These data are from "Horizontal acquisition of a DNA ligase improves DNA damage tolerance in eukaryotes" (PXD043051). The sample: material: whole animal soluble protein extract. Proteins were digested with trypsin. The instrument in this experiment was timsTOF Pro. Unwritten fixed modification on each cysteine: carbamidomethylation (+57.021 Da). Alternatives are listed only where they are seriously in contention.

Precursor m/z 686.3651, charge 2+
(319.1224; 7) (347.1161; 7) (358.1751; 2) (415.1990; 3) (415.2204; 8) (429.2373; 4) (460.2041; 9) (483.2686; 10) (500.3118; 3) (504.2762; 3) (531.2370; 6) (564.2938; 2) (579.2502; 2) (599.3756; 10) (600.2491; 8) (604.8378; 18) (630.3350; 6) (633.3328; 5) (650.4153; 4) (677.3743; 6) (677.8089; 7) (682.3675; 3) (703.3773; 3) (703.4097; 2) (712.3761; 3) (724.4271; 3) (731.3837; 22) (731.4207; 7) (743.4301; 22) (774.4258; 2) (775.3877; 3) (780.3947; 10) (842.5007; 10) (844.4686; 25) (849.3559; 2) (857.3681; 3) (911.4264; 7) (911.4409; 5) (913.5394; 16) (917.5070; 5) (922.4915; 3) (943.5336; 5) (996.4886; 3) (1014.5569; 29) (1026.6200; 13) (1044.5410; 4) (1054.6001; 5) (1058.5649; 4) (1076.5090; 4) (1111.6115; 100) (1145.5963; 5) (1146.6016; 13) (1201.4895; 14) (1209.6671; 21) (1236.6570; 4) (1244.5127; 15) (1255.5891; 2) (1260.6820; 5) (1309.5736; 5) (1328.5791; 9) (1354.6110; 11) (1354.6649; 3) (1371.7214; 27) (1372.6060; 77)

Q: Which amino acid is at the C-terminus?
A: R, arginine.

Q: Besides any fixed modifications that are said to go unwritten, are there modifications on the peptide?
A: No reportable modification.

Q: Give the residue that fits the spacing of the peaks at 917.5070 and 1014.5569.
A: Difference 97.0499, in line with proline (P) (residue mass 97.0528).

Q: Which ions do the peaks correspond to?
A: 731.42 = y6, 917.51 = y7 +W, 1014.56 = y8 +P, 1111.61 = y9 +P, 604.84 = y10²⁺ +P, 358.18 = b3 +YPP, 1371.72 = precursor

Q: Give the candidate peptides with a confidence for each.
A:
1) YPPPWLIAMQR (confidence 0.95)
Probably mixed in: LLSDVLTFPNPR [z=2] - 429.24 = b4, 483.27 = y4, 630.34 = y5, 731.38 = y6, 844.47 = y7, 943.53 = y8, 1058.56 = y9, 1145.60 = y10